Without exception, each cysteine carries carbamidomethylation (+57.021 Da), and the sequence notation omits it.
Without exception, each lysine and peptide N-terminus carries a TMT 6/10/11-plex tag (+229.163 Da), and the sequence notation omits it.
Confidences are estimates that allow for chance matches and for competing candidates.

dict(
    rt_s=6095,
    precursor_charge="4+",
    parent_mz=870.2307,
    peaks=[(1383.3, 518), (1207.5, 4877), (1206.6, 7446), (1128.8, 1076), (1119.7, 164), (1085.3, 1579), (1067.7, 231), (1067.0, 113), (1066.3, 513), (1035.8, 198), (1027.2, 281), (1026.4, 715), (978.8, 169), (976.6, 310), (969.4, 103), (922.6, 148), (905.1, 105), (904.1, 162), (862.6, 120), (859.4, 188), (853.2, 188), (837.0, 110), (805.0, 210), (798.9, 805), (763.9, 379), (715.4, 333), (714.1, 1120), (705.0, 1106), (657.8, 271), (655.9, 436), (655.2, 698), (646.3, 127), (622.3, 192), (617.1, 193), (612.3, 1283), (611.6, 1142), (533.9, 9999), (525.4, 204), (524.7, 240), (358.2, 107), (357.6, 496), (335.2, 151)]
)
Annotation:
* 357.6 = y5^2
* 533.9 = y9^2
* 612.3 = y10^2 +R
* 705.0 = y12^2 +VS
* 805.0 = y14^2 +SL
* 976.6 = y17^2 +DLD
* 657.8 = b11^2
* 1085.3 = b19^2
* 1128.8 = b20^2 +S
* 1206.6 = b21^2 +R
* 714.1 = y5 or b12^2
What it could be: {"TPESFLGPNAALVDLDSLVSRPGPTPPGSK": "highly likely, 90%"}
Modifications: only the fixed ones | Elemental formula: C150[13C]8H255N37[15N]2O48 | Intensity explained: 64% | Bonds covered: 8 of 29 | Protein match: Epsin-1 (Epn1, Q80VP1) | Position in protein: 469-498 | Neutral mass: 3476.894 Da

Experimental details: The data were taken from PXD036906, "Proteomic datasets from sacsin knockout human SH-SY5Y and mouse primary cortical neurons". Species sampled: Mus musculus. Proteolysis was carried out with trypsin. Method used for fragmentation: CID. Low-resolution MS/MS; allow 0.5 m/z on fragment masses.